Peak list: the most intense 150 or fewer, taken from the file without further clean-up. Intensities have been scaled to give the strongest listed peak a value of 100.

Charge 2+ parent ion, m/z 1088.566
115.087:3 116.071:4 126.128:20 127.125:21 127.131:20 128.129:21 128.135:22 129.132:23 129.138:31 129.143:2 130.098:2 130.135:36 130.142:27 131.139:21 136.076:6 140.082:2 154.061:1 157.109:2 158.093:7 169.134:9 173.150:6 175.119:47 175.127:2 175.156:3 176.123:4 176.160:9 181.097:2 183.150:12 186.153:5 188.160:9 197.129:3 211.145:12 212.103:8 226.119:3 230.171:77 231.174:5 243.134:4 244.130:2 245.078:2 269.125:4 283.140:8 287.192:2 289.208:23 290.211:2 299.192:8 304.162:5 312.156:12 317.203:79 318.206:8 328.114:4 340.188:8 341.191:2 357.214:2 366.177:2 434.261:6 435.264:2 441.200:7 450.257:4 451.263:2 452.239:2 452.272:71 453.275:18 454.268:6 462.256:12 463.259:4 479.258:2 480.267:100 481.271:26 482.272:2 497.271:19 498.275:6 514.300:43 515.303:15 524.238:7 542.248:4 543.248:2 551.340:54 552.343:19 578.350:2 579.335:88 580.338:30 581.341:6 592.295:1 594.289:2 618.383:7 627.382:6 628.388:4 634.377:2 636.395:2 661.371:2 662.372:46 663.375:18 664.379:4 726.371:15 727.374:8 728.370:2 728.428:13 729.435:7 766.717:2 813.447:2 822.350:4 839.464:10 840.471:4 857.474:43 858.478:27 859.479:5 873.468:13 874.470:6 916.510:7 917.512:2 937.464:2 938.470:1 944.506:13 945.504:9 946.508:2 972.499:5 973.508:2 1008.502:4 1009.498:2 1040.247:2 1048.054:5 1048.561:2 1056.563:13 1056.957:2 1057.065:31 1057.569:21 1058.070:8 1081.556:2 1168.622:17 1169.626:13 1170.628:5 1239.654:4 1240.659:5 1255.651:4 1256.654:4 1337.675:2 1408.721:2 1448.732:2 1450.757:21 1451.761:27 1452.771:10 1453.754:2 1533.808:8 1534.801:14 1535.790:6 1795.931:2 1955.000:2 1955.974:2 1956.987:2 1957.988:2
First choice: [TMT6plex]-SYVM[Oxidation]PNAPVDETIPLER, 99%
Calculated mass: 2175.1085 Da
Matched intensity: 89%
Species: Mus musculus
Residues the ladder does not order: P5-N6, P8-V9, P14-L15
Identified fragments: 480.27 is b2; 579.34 is b3; 317.20 is b1; 230.17 is tag ion; 452.27 is a2; 551.34 is a3; 175.12 is y1; 662.37 is b4-CH4SO; 857.47 is y7; 514.30 is y4; 130.14 is tag reporter; 1057.07 is p-CH4SO++ M+1; 129.14 is tag reporter; 580.34 is b3 M+1; 858.48 is y7 M+1; 130.14 is tag reporter; 1451.76 is y13 M+1; 481.27 is b2 M+1; 289.21 is a1; 129.13 is tag reporter; 128.14 is tag reporter; 131.14 is tag reporter; 1057.57 is p-CH4SO++ M+2; 127.13 is tag reporter; 128.13 is tag reporter; 1450.76 is y13; 126.13 is tag reporter; 127.13 is tag reporter; 497.27 is y4-NH3; 552.34 is a3 M+1; 453.28 is internal IPLE; 663.38 is b4-CH4SO M+1; 1168.62 is y10; 515.30 is y4 M+1; 726.37 is b4; 1169.63 is y10 M+1; 944.51 is b7-CH4SO; 728.43 is y6; 873.47 is b6-CH4SO; 1056.56 is p-CH4SO++; 462.26 is b2-H2O; 183.15 is internal IP-CO; 211.15 is internal IP; 312.16 is internal PVD; 839.46 is y7-H2O; 1452.77 is y13 M+2; 169.13 is internal PV-CO; 945.50 is b7-CH4SO M+1; 283.14 is internal PNA; 318.21 is b1 M+1; 1058.07 is p-CH4SO++ M+3; 727.37 is b4 M+1; 340.19 is internal PLE; 212.10 is internal PN; 729.44 is y6 M+1; 158.09 is y1-NH3; 441.20 is internal PVDE; 627.38 is y5; 498.28 is y4-NH3 M+1; 874.47 is b6-CH4SO M+1; 581.34 is b3 M+2; 136.08 is imm(Y); 231.17 is tag ion M+1; 972.50 is y8; 1170.63 is y10 M+2; 859.48 is y7 M+2; 1240.66 is y11 M+1; 304.16 is y2; 463.26 is b2-H2O M+1; 628.39 is y5 M+1; 176.12 is y1 M+1; 1255.65 is b10-CH4SO; 542.25 is internal PVDET; 243.13 is internal LE; 1256.65 is b10-CH4SO M+1; 664.38 is b4-CH4SO M+2; 1239.65 is y11; 840.47 is y7-H2O M+1; 1008.50 is b7; 197.13 is internal PV; 482.27 is b2 M+2; 129.14 is tag reporter; 937.46 is b6; 594.29 is internal PNAPVD; 341.19 is internal PLE M+1; 946.51 is b7-CH4SO M+2; 245.08 is internal DE; 290.21 is a1 M+1; 157.11 is y1-H2O; 543.25 is internal PVDET M+1; 1795.93 is y16-CH4SO; 1009.50 is b7 M+1; 973.51 is y8 M+1; 938.47 is b6 M+1

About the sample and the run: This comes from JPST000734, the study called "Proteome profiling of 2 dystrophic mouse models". The sample derives from Mus musculus. Recorded for this sample: strain: C57BL/6 background; material: tibialis anterior muscle; health: mixed: healthy and Duchenne muscular dystrophy models; time: 80 weeks of age; multiplexed genotypes: wild type, mdx, mdx52 (3 mice each); fraction: IEF fraction 27. Proteolytic enzyme: trypsin. The peptide ions were fragmented by HCD; the mass spectrometer was Q Exactive.